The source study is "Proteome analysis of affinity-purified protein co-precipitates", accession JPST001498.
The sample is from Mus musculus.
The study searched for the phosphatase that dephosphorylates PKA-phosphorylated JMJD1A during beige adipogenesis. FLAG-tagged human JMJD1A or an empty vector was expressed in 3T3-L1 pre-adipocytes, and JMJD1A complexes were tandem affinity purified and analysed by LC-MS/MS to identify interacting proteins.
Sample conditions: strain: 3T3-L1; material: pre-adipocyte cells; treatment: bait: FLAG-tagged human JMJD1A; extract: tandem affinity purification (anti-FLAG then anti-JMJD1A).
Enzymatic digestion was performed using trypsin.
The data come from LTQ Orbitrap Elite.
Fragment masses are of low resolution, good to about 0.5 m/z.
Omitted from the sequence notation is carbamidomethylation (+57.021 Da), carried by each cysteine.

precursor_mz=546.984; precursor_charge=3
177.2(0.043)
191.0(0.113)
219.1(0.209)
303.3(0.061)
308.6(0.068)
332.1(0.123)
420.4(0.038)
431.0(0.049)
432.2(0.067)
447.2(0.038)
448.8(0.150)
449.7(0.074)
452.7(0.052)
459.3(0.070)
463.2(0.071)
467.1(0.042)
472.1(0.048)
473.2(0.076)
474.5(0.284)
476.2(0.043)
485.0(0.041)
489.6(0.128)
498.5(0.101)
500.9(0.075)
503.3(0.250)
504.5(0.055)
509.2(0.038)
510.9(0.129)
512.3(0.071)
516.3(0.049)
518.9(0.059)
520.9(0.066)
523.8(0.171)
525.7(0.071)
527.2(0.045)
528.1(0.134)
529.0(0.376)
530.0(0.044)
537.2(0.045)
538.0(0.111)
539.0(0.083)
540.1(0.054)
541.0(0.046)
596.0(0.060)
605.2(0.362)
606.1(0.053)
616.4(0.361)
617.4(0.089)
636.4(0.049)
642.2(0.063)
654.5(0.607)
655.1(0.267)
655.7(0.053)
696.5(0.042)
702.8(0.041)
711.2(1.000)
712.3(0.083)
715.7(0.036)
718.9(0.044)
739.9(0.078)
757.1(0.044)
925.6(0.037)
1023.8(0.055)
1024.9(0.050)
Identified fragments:
* 191.0 = a2
* 219.1 = b2
* 303.3 = y2
* 332.1 = b3
* 432.2 = y3
* 474.5 = y12+++
* 498.5 = b13+++
* 503.3 = y4
* 512.3 = b9++
* 605.2 = y10++
* 616.4 = y5
* 617.4 = y5 isotope
* 654.5 = y11++
* 711.2 = y12++
Suggested sequence: AFLVEHNLVLAERK
Confidence: almost certain
Competing matches: none in contention
Molecular formula: C75H123N21O20
Calculated mass: 1637.9253 Da
Intensity explained: 50%
Bonds covered: 8 of 13
Protein match: Lysine-specific demethylase 3A (Kdm3a, Q6PCM1)
Location: 87-100
Protein's organism: Mus musculus
Precursor neutral mass: 1637.930 Da
Residues whose order the peaks leave open: A1-F2, E5-V9